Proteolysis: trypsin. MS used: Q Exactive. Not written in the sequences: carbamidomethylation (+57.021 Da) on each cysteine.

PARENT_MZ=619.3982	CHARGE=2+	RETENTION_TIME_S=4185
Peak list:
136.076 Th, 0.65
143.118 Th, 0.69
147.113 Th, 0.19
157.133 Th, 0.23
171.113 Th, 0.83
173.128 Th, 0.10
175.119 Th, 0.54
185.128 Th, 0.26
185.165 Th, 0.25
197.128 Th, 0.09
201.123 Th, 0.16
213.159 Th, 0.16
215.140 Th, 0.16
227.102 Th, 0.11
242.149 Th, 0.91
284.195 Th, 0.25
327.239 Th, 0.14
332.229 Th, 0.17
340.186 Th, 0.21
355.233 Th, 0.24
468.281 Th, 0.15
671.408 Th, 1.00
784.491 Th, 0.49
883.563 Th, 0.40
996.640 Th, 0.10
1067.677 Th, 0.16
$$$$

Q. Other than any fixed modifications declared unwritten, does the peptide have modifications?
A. No, there is none to report.

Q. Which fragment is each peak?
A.
147.113	y1 +K
332.229	y3 +KG
671.408	y6 +PEL
784.491	y7 +L
883.563	y8 +V
996.640	y9 +L
1067.677	y10 +A
171.113	b2 +AV
242.149	b3 +A
355.233	b4 +L
143.118	a2
327.239	a4
157.133	int. AL-CO
185.128	int. AL
185.165	int. LV-CO
213.159	int. LV
227.102	int. PE
284.195	int. VAL
340.186	int. LPE
468.281	int. PELK

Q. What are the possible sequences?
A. AVALVLPELKGK (99%)